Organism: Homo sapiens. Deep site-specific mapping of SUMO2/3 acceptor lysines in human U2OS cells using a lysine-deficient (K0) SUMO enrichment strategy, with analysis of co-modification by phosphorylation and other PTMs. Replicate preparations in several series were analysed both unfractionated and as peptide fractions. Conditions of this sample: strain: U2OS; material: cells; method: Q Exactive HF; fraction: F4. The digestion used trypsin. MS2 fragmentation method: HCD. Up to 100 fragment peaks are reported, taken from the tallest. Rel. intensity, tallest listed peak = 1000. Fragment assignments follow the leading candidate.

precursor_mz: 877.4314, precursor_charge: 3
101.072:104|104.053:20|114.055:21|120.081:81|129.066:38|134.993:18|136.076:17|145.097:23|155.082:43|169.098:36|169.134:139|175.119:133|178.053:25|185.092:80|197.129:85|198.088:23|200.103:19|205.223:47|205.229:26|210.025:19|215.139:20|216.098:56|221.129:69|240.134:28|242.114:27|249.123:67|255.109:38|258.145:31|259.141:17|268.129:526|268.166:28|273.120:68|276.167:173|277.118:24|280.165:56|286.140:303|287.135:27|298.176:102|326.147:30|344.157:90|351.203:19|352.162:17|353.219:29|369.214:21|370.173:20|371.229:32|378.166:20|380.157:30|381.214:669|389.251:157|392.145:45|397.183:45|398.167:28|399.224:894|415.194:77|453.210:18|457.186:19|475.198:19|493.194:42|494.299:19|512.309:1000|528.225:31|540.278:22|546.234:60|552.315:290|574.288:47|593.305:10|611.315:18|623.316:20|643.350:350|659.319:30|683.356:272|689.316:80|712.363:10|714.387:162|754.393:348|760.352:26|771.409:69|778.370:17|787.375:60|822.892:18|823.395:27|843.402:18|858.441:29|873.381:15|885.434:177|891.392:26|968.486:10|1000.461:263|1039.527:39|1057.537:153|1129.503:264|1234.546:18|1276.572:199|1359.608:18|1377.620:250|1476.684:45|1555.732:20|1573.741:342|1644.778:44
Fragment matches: 101.072 imm. Q, 104.053 imm. M, 114.055 b1, 120.081 imm. F, 129.066 internal-AG, 136.076 imm. Y, 169.098 internal-AP, 169.134 internal-PV-CO, 175.119 y1, 185.092 b2, 197.129 internal-PV, 198.088 internal-SQ-H2O, 200.103 internal-QA, 215.139 internal-TL, 216.098 internal-SQ, 221.129 internal-TF-CO, 249.123 internal-TF, 255.109 internal-GSQ-H2O, 258.145 a3, 259.141 y2-NH3, 268.129 b3-H2O, 268.166 internal-APV, 273.120 internal-GSQ, 276.167 y2, 277.118 internal-FE, 280.165 internal-PVT-H2O, 286.140 b3, 287.135 internal-SQA, 298.176 internal-PVT, 344.157 internal-AGSQ, 369.214 internal-APVT, 371.229 a4, 378.166 internal-TFE, 381.214 b4-H2O, 389.251 y3, 392.145 internal-FED, 399.224 b4, 493.194 internal-TFED, 494.299 b5-H2O, 512.309 b5, 552.315 y4, 574.288 internal-PVTFE, 643.350 b6, 683.356 y5, 689.316 y11(2+), 714.387 b7, 754.393 y6, 771.409 b8, 778.370 y13-H2O(2+), 787.375 y13(2+), 822.892 y14(2+), 823.395 y14(2+) iso1, 858.441 b9, 885.434 y7, 968.486 b10-H2O, 1000.461 y8, 1039.527 b11-H2O, 1057.537 b11, 1129.503 y9, 1276.572 y10, 1359.608 y11-H2O, 1377.620 y11, 1476.684 y12, 1555.732 y13-H2O, 1573.741 y13, 1644.778 y14
ID: [Acetyl]-AATLLMAGSQAPVTFEDMAMYLTR
P(correct): 99%
Alternative assignments: none
Formula: C115H184N28O36S3
Calculated monoisotopic mass: 2629.2590 Da
Bond coverage: 23 of 23
From protein: Zinc finger protein 436 (ZNF436, Q9C0F3)
Protein positions: 2-25